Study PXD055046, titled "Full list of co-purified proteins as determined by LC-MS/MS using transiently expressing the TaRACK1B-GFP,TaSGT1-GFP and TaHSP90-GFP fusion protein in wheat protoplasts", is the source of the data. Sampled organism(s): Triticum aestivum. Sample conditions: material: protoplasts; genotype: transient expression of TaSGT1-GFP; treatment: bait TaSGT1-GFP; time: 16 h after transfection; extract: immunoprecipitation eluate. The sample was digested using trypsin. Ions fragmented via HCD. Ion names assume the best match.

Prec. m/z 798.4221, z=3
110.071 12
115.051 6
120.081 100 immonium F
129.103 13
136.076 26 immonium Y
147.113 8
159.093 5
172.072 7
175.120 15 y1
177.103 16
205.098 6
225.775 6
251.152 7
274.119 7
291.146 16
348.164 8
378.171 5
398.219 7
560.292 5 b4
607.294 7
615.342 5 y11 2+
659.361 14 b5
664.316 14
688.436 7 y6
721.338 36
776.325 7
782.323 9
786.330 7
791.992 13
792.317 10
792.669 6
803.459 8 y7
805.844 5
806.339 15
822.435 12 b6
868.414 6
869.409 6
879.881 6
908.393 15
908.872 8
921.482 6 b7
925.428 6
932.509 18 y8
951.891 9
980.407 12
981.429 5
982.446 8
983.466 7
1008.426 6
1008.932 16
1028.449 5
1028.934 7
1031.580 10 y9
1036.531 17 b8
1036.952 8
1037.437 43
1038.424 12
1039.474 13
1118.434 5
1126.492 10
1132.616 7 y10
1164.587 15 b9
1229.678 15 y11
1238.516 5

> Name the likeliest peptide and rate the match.
RFQQVYVDQPTVEDTVSILR 0.99

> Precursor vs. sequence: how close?
The m/z calculates to 798.4202, so the error is +2.4 ppm.

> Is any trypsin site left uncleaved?
1, after R1.

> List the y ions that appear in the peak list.
y1, y6, y7, y8, y9, y10 and y11.

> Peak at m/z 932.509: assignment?
The peak at m/z 932.509 is the ion y8, which here means the last 8 residues (EDTVSILR), charge 1+.